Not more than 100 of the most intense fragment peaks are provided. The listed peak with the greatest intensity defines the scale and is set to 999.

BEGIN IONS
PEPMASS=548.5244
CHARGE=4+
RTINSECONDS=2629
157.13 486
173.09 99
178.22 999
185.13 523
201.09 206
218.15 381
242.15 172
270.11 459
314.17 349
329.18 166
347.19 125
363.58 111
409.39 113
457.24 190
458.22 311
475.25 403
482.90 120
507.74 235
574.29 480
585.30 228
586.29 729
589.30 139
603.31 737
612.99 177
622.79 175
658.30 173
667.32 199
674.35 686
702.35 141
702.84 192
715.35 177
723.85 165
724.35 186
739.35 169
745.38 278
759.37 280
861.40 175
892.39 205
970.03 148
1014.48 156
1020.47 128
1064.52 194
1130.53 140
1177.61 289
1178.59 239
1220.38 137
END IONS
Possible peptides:
1. LAELQAK[+114.0429]HGDPGDAAQQEAK, probability 90%
Formula: C91H147N29O34
Precursor mass error: +0.9 ppm
Intensity explained: 64%
Cleavages seen: 9 of 19
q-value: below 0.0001
Protein: Programmed cell death protein 5 (PDCD5, O14737)
Residues: 14-33
Protein's organism: Homo sapiens
Residues the ladder does not order: L1-A2, L4-D10, P11-D13, A19-K20
Interpreted peaks:
ion	m/z
a2	157.13
int AE-CO	173.09
b2	185.13
int AE	201.09
y2	218.15
int LQ	242.15
int GDP	270.11
b3	314.17
y3-H2O	329.18
y3	347.19
y4-H2O	457.24
y4-NH3	458.22
y4	475.25
b13^3	482.90
y10^2	507.74
y5-H2O	585.30
y5-NH3	586.29
b10^2	589.30
y5	603.31
y6	674.35
b13^2	723.85
b13^2+i	724.35
y7	745.38
b14^2	759.37
y10	1014.48
b10	1177.61

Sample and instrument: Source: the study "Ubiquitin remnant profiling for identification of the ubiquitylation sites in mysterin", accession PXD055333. The sample under study is from Homo sapiens. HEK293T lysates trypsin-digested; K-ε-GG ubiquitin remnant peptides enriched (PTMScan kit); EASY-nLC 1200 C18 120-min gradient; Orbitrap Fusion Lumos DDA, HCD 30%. Sample conditions: strain: HEK293T; material: cells; genotype: mysterin ATPase mutant (K2426A/K2775A) overexpression; extract: K-ε-GG ubiquitin remnant peptide enrichment. Digestion protease: trypsin. These are HCD spectra acquired on Orbitrap Fusion Lumos.